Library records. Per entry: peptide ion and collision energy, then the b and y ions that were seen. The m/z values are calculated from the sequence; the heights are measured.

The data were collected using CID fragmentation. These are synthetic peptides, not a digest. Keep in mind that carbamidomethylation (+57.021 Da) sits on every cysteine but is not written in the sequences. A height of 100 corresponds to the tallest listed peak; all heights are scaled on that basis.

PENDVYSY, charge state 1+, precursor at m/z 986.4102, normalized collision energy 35
341.15 / 34 b3
432.18 / 3 y3
456.17 / 100 b4
531.24 / 1 y4
555.24 / 86 b5
718.30 / 85 b6
760.31 / 12 y6
805.34 / 51 b7

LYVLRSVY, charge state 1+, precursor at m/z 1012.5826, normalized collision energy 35
376.22 / 28 b3
489.31 / 12 b4
524.28 / 12 y4
637.37 / 16 y5
645.41 / 100 b5
732.44 / 56 b6
831.51 / 62 b7

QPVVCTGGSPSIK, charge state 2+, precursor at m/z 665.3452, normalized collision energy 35
260.20 / 7 y2
424.26 / 13 b4
444.28 / 47 y4
453.72 / 13 y9^2
503.26 / 33 y10^2
531.31 / 13 y5
552.79 / 13 y11^2
588.34 / 20 y6
645.36 / 47 y7
746.40 / 87 y8
906.43 / 100 y9
1005.50 / 13 y10
1070.49 / 13 b11

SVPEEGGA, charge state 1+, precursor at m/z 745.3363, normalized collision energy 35
413.20 / 2 b4
542.25 / 2 b5
559.24 / 100 y6
599.27 / 3 b6
656.29 / 3 b7

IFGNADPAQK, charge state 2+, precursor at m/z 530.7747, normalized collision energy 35
261.16 / 24 b2
275.17 / 2 y2
279.65 / 2 y5^2
318.18 / 7 b3
346.21 / 3 y3
372.19 / 2 y7^2
400.70 / 3 y8^2
432.22 / 9 b4
443.26 / 39 y4
474.23 / 27 y9^2
503.26 / 49 b5
558.29 / 20 y5
618.29 / 25 b6
629.33 / 17 y6
715.34 / 2 b7
743.37 / 10 y7
786.38 / 2 b8
800.39 / 100 y8
914.44 / 11 b9
947.46 / 6 y9

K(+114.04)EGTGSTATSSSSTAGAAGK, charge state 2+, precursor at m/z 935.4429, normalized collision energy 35
275.17 / 5 y3
346.21 / 5 y4
372.19 / 25 b2
403.23 / 25 y5
429.21 / 4 b3
462.23 / 1 y11^2
474.27 / 19 y6
530.26 / 20 b4
575.31 / 16 y7
587.28 / 11 b5
604.77 / 1 b12^2
662.35 / 32 y8
674.31 / 16 b6
698.81 / 1 b14^2
749.38 / 36 y9
775.36 / 25 b7
798.36 / 4 b17^2
814.37 / 1 y19^2
833.88 / 6 b18^2
836.41 / 52 y10
846.40 / 41 b8
862.39 / 7 b19^2
923.44 / 46 y11
947.44 / 12 b9
1024.49 / 87 y12
1034.47 / 18 b10
1095.53 / 71 y13
1121.51 / 11 b11
1196.58 / 55 y14
1208.54 / 10 b12
1283.61 / 29 y15
1295.57 / 6 b13
1340.63 / 61 y16
1396.62 / 13 b14
1441.68 / 21 y17
1467.66 / 18 b15
1498.70 / 100 y18
1524.68 / 5 b16
1595.71 / 22 b17
1627.74 / 6 y19
1666.75 / 19 b18
1723.77 / 3 b19

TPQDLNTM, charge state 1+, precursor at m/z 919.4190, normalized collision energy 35
327.17 / 4 b3
365.15 / 4 y3
442.19 / 39 b4
478.23 / 3 y4
555.28 / 100 b5
593.26 / 4 y5
669.32 / 97 b6
721.32 / 21 y6
770.37 / 73 b7
818.37 / 17 y7

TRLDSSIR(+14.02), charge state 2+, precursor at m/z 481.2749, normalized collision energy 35
189.13 / 42 y1
258.16 / 18 b2
302.22 / 8 y2
371.24 / 8 b3
387.21 / 2 b7^2
389.25 / 12 y3
430.75 / 11 y7^2
476.28 / 100 y4
486.27 / 49 b4
573.30 / 6 b5
591.31 / 28 y5
660.33 / 19 b6
704.39 / 67 y6
773.42 / 57 b7